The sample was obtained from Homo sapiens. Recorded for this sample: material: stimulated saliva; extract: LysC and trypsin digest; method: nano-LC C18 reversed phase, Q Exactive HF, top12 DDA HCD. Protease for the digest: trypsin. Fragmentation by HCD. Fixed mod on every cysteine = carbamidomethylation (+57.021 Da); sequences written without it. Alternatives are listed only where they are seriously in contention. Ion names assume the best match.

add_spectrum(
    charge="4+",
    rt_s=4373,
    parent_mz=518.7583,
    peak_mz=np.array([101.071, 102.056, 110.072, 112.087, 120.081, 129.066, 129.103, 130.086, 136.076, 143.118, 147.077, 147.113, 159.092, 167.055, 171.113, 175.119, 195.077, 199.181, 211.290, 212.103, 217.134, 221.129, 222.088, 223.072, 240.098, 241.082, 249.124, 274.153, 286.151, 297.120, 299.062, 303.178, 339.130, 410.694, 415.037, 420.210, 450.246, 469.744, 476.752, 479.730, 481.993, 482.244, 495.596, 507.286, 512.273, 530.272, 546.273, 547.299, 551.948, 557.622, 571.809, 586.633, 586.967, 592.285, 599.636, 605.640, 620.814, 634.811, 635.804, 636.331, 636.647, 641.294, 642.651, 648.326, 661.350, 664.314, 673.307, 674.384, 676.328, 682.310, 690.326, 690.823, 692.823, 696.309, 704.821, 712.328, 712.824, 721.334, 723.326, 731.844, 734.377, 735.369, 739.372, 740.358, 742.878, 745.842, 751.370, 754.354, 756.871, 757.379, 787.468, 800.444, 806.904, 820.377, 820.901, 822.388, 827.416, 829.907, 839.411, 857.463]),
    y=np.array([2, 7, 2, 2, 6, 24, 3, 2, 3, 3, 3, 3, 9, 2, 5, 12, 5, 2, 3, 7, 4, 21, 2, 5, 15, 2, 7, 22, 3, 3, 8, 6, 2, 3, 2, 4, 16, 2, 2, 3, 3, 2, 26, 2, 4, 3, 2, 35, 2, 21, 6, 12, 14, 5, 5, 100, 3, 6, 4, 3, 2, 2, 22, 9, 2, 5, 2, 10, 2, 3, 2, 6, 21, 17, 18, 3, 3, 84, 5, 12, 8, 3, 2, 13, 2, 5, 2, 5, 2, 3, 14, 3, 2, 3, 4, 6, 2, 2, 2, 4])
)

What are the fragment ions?
175.119 [y1+] | 303.178 [y2+] | 450.246 [y3+] | 547.299 [y4+] | 274.153 [y4++] | 800.444 [y7+] | 857.463 [y8+] | 507.286 [y9++] | 571.809 [y10++] | 636.331 [y11++] | 495.596 [y13+++] | 557.622 [y14+++] | 586.633 [y15+++] | 605.640 [y16+++] | 648.326 [y17+++] | 286.151 [y2-NH3+] | 530.272 [y4-NH3+] | 734.377 [y13-NH3++] | 827.416 [y14-NH3++] | 240.098 [b2-H2O+] | 241.082 [b2-NH3+] | 297.120 [b3-H2O+] | 704.821 [b13-H2O++] | 754.354 [b14-H2O++] | 102.056 [a1+] | 212.103 [internal GPG] | 101.071 [imm. Q] | 112.087 [imm. R-NH3] | 120.081 [imm. F] | 159.092 [imm. W] | 586.967 [y15+++ iso1]

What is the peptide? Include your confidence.
EQGSWGREERGPGVPFQR (0.99)

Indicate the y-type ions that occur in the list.
y1, y2, y3, y4, y7, y8, y9, y10, y11, y13, y14, y15, y16 and y17.

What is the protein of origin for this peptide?
Galectin-7 (LGALS7, P47929), residues 66 to 83.

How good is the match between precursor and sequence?
m/z calculated: 518.7569. Resulting error: +2.8 ppm.